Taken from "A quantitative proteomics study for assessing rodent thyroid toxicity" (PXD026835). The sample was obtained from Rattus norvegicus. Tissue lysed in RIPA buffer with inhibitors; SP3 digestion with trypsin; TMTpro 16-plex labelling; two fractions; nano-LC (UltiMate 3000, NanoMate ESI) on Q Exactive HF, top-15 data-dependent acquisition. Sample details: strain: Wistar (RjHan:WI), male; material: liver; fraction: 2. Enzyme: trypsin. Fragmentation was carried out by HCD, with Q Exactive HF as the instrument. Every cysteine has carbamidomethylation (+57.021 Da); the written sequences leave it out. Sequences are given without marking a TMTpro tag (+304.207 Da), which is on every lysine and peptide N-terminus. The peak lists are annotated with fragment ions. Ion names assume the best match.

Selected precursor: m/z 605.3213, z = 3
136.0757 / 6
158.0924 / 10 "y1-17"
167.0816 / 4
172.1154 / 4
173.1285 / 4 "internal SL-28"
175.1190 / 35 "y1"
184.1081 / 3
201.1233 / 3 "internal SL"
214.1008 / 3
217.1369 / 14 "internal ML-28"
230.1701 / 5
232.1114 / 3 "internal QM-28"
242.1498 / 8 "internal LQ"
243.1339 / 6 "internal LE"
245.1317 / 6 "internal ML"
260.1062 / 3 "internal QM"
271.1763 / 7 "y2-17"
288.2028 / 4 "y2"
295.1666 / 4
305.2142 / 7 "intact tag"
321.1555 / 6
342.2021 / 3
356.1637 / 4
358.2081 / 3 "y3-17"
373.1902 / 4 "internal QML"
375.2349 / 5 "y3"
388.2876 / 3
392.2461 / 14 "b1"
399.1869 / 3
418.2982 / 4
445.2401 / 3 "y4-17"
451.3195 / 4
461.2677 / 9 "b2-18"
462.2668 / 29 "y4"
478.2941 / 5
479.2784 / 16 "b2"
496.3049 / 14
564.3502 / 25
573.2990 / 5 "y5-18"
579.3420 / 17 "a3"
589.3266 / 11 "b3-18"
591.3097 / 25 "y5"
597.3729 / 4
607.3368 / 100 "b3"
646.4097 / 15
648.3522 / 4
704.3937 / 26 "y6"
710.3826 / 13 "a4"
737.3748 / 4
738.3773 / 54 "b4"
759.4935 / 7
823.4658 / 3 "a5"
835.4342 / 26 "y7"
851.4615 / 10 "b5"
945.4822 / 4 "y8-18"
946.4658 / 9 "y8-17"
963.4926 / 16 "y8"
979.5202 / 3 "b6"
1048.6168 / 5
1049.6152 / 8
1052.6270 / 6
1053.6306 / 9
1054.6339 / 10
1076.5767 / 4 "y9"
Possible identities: {"SSQMLQMLESSLR": "99%"}
Chemical formula: C69[13C]7H133N19[15N]2O25S2
Calculated mass: 1812.9398 Da
Cleavages seen: 12 of 12
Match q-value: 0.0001
Protein: Glycine N-acyltransferase-like protein (Glyatl1, B1H250)
Organism: Rattus norvegicus
Precursor neutral mass: 1812.942 Da
Order not shown by the fragments: none